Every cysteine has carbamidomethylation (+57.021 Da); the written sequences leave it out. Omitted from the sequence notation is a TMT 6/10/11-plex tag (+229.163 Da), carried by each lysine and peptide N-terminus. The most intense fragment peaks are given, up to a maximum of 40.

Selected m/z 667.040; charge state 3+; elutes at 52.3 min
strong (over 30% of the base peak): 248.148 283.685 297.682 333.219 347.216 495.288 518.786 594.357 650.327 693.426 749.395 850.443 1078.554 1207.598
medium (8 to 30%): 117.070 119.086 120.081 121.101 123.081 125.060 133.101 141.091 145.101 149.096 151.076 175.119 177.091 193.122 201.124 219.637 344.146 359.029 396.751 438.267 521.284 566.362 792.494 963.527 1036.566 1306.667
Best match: AHGVVVEDITVEQAFR
Assignment confidence: very high, 99%
Elemental formula: C86[13C]4H144N23[15N]O27
Calculated monoisotopic mass: 1998.0737 Da
Matched intensity: 75%
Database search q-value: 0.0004
From protein: Haloacid dehalogenase-like hydrolase domain-containing protein 3 (Hdhd3, Q9CYW4)
Matched peaks:
immonium F	120.081
y1	175.119
TV internal	201.124
b2++	219.637
b3++	248.148
b4++	297.682
VED internal	344.146
b5++	347.216
b6++	396.751
b2	438.267
b3	495.288
b8++	518.786
y4	521.284
a4	566.362
b4	594.357
y5	650.327
b5	693.426
y6	749.395
b6	792.494
y7	850.443
y8	963.527
b8	1036.566
y9	1078.554
y10	1207.598
y11	1306.667

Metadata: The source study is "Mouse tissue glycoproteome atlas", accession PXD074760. The sample material stems from Mus musculus. The sample: strain: C57BL/6N; material: small intestine; extract: glycopeptide enriched (ZIC-HILIC); sex: 5 male and 5 female mice plus pooled reference in one TMT set. The peptides come from proteins digested with trypsin. The peptide ions were fragmented by HCD; the mass spectrometer was Orbitrap Exploris 240.